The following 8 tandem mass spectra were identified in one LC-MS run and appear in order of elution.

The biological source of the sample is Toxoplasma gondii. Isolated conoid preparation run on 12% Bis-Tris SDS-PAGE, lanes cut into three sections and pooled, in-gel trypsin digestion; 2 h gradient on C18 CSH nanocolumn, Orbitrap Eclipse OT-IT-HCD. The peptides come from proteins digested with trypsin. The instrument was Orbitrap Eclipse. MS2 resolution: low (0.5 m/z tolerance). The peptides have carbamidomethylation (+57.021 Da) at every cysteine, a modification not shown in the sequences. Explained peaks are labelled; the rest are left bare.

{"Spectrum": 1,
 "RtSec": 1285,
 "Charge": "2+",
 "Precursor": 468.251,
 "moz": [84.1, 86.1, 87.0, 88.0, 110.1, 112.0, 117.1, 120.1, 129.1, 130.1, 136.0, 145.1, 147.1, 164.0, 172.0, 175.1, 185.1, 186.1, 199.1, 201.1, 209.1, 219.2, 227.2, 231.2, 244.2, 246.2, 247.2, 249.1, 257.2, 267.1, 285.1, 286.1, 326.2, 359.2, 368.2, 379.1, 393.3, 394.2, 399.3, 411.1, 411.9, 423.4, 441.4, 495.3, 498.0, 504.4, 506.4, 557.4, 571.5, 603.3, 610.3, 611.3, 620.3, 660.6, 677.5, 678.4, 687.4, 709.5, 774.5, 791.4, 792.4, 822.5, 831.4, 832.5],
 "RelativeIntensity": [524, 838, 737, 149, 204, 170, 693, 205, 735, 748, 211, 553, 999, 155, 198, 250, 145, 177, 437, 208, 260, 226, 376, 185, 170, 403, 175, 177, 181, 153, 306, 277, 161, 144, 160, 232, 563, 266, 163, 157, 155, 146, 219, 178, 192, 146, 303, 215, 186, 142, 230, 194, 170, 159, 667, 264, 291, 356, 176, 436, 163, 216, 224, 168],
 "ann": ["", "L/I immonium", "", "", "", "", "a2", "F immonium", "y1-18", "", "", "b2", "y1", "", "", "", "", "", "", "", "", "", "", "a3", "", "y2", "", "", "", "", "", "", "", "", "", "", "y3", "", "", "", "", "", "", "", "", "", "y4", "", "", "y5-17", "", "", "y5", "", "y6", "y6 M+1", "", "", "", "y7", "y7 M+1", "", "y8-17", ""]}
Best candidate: SGNGNIFVK
Estimated confidence: high
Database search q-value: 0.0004; Species: Toxoplasma gondii

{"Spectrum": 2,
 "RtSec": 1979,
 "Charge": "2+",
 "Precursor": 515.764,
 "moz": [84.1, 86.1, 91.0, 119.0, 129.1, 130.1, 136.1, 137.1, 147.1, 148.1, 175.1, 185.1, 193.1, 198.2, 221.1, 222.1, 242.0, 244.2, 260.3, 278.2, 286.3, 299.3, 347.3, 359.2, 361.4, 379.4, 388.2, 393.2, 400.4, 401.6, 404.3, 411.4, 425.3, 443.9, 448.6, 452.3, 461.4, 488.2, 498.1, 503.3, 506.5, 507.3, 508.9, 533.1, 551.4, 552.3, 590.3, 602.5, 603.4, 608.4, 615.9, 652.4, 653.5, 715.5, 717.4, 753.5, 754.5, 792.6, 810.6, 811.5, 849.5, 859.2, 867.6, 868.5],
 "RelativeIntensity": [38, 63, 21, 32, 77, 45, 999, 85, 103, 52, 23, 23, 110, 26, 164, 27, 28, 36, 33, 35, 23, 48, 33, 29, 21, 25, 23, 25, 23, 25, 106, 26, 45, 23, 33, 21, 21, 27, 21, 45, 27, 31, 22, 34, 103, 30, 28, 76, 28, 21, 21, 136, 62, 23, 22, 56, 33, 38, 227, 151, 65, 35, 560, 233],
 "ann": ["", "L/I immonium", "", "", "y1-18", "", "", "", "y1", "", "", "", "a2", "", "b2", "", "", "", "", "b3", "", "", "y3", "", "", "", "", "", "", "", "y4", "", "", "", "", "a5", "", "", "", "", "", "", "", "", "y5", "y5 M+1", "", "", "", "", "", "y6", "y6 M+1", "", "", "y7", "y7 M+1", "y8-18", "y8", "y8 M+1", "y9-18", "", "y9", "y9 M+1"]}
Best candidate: YGGTTFGSIK
Estimated confidence: high
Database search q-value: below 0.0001; Species: Toxoplasma gondii

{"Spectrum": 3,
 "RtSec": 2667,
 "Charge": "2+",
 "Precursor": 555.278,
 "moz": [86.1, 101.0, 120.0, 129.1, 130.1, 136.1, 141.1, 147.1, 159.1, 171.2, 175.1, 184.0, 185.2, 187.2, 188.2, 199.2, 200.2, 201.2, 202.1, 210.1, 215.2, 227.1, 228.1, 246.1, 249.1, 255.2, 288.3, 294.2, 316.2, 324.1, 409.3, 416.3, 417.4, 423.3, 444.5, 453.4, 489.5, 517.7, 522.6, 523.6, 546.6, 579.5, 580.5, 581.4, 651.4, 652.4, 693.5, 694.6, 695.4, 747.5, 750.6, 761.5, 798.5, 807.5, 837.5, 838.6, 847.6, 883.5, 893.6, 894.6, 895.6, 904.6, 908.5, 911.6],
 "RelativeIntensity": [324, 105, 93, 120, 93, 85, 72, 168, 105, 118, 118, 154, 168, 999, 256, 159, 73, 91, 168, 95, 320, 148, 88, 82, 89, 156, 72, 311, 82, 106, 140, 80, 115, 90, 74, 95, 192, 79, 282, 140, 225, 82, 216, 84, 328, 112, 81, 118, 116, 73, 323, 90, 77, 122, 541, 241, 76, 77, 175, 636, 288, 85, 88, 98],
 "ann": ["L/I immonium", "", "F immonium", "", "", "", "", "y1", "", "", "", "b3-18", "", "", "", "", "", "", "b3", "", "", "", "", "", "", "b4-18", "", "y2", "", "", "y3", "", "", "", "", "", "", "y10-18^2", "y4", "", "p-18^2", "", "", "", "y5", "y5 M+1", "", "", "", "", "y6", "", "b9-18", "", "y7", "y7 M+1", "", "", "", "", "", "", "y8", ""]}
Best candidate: GGSASVELDFK
Estimated confidence: high
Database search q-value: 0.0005; Species: Toxoplasma gondii

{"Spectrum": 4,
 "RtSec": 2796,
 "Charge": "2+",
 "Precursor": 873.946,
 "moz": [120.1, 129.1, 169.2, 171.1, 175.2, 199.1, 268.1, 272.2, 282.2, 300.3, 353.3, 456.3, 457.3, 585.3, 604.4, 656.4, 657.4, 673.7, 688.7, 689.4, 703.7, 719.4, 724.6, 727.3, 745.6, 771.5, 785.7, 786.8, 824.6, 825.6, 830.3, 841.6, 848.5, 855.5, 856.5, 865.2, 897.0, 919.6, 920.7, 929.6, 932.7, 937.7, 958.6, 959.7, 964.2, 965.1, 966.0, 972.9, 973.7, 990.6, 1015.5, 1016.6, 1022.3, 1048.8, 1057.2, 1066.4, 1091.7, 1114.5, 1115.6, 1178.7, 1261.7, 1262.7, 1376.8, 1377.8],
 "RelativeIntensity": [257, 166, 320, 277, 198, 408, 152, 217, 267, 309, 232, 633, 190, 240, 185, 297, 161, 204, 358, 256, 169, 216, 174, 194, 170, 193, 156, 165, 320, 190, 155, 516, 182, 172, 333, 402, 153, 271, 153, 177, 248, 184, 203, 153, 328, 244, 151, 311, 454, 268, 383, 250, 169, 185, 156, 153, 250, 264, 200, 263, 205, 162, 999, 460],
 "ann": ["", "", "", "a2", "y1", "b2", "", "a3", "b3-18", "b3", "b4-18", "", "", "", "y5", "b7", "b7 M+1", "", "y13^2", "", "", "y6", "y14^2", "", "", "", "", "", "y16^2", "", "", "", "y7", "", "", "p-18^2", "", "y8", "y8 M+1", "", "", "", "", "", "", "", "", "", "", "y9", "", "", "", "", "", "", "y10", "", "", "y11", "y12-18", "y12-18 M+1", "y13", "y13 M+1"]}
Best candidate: VVTAPTSTAAEDLTQSR
Estimated confidence: high
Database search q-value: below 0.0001; Species: Toxoplasma gondii

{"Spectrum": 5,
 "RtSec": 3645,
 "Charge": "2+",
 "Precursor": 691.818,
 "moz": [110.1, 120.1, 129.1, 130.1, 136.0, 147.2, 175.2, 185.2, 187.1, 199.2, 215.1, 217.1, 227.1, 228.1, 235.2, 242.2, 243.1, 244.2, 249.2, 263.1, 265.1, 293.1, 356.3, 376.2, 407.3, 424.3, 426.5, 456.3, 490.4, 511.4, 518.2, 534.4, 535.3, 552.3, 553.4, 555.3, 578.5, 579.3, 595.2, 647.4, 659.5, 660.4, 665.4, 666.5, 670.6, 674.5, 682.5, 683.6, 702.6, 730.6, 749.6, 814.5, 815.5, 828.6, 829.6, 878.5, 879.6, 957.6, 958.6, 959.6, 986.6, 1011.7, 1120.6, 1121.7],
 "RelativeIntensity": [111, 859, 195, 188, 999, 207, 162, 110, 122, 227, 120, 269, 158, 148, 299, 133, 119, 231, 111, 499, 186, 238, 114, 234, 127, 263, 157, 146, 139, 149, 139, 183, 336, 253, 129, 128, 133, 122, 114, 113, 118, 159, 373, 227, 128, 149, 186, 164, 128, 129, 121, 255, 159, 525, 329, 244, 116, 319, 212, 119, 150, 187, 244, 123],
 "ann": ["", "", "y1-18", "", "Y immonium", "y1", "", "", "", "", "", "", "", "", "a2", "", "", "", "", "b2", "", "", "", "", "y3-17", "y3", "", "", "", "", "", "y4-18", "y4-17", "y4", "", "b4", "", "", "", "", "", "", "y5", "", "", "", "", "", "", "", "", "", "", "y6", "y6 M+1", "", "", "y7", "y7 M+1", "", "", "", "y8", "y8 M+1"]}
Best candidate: FDYEYIQNYK
Estimated confidence: high
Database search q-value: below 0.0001; Species: Toxoplasma gondii

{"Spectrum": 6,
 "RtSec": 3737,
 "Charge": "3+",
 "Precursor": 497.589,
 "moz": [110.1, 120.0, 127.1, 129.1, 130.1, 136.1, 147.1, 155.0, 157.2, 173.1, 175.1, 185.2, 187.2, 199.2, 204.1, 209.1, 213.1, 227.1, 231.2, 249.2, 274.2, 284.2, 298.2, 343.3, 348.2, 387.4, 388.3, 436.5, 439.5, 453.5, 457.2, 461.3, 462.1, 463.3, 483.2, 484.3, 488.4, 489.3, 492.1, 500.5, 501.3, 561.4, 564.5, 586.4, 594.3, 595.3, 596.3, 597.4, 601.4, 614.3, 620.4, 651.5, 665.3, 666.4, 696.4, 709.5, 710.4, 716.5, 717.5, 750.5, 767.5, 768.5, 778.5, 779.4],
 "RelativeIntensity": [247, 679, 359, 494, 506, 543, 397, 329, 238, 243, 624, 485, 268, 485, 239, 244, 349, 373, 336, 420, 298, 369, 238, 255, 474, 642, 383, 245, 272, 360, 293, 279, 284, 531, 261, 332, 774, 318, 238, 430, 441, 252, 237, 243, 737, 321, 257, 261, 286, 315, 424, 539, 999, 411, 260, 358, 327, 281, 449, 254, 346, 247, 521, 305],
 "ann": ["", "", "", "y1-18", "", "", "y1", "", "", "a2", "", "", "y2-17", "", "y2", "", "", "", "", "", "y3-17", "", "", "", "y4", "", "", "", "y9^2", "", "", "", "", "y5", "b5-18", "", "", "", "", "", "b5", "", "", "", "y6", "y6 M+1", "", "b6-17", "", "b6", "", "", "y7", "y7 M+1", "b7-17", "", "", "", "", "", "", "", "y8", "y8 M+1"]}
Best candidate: LSNEGLVLAMDGSGK
Estimated confidence: high
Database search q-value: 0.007; Species: Toxoplasma gondii

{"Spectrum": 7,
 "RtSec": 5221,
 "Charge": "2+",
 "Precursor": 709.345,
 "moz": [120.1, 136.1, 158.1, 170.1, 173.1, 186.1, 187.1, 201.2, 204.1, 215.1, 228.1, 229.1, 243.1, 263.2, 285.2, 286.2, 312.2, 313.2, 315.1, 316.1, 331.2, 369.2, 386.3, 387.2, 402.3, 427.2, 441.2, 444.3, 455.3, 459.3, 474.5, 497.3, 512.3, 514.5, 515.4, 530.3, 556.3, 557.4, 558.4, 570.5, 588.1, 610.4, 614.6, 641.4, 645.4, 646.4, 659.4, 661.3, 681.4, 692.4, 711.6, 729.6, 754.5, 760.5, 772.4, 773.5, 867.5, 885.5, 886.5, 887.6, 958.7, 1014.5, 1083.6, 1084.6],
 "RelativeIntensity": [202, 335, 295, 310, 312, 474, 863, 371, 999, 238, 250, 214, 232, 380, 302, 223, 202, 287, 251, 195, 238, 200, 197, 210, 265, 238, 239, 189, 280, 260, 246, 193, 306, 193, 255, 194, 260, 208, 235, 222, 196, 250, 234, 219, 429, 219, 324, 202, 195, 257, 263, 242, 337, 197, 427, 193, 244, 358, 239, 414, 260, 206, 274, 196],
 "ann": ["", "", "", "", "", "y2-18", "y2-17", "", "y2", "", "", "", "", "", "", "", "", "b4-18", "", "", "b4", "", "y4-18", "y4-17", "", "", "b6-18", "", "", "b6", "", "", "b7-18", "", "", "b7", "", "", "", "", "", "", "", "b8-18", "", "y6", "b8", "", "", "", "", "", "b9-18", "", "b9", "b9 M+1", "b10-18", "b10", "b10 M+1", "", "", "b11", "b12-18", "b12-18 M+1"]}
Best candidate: GSGEGAAELLESLNA
Estimated confidence: high
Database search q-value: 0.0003; Species: Toxoplasma gondii

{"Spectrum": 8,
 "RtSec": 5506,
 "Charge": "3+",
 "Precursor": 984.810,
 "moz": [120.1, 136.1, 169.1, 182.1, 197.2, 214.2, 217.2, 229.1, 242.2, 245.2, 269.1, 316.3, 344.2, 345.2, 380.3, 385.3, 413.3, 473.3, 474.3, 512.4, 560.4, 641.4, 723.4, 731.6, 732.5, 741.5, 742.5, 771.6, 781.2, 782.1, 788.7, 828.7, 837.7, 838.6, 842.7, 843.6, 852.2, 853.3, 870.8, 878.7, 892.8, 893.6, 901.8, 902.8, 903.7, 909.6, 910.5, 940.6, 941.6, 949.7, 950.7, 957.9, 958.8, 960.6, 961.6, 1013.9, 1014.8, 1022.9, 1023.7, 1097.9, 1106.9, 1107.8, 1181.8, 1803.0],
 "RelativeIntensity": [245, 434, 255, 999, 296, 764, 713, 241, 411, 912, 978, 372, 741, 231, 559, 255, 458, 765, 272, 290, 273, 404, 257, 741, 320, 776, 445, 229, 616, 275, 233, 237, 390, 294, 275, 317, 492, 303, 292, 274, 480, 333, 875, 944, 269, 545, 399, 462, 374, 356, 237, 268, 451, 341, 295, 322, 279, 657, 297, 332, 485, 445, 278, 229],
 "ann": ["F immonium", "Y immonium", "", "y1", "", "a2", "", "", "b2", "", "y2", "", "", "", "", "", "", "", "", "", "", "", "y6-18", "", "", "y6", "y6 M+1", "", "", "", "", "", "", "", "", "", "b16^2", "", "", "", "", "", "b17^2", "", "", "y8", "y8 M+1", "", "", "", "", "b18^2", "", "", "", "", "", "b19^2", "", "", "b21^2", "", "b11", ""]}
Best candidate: QIPGPKPGCFVSGTM[Oxidation]EVLEPAPFVESY
Estimated confidence: fairly high
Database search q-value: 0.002; Species: Toxoplasma gondii